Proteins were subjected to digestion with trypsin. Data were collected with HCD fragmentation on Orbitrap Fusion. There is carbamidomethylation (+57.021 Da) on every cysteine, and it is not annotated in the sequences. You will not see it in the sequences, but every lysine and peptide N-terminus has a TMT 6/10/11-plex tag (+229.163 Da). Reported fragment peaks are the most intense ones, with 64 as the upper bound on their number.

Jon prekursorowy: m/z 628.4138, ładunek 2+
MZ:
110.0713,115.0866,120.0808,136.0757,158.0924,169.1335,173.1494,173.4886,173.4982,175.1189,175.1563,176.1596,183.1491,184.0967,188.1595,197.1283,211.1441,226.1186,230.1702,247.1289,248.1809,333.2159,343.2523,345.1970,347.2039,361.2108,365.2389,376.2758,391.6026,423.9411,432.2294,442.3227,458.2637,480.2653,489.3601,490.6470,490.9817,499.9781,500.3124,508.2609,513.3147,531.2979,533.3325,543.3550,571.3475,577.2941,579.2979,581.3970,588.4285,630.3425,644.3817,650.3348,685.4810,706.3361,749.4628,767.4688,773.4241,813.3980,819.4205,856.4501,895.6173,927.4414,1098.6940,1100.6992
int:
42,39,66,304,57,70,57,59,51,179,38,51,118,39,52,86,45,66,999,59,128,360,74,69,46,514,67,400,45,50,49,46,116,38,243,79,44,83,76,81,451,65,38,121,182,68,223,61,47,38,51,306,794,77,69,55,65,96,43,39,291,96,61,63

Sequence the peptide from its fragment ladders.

The 2+ precursor at m/z 628.4138 corresponds to a neutral mass of 1254.813 Da.

Stepping through the y ions from the C-terminus, beginning from water plus a proton (19.018):
y1 376.2758: +357.2580 = K(+229.16)
y2 489.3601: +113.0843 = L/I
y3 588.4285: +99.0684 = V
y4 685.4810: +97.0525 = P
y6 895.6173: +210.1363 = a gap (could be L/I + P, in either order)
Going from the last y ion to the whole peptide (MH+): 360.20 = M with the terminal +229.16

Reading from the N-terminal end, the b series starts at a proton (1.007):
b1 361.2108: +360.2035 = M with the terminal +229.16
b2 458.2637: +97.0529 = P
b3 571.3475: +113.0838 = L/I
b5 767.4688: +196.1213 = a gap (could be P + V, in either order)
Taking water and the last b ion from MH+ leaves 470.34 = a gap (could be K(+229.16) + L/I, in either order)

Sequence matched: MPIPVIK (theoretical mass 1254.814 Da). Telling L from I takes more than these masses.

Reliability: 0.99
Ion assignments: 230.1702 (intact tag), 333.2159 (a1), 361.2108 (b1), 376.2758 (y1), 458.2637 (b2), 489.3601 (y2), 543.3550 (a3), 571.3475 (b3), 588.4285 (y3), 685.4810 (y4), 749.4628 (b5-H2O), 767.4688 (b5), 895.6173 (y6)
Likely interfering peptide: DYAAYNVLDDPQLR/3 at m/z 627.99, with 175.1189 (y1), 508.2609 (b2), 513.3147 (y4), 579.2979 (b3), 650.3348 (b4), 813.3980 (b5), 856.4501 (y7), 927.4414 (b6)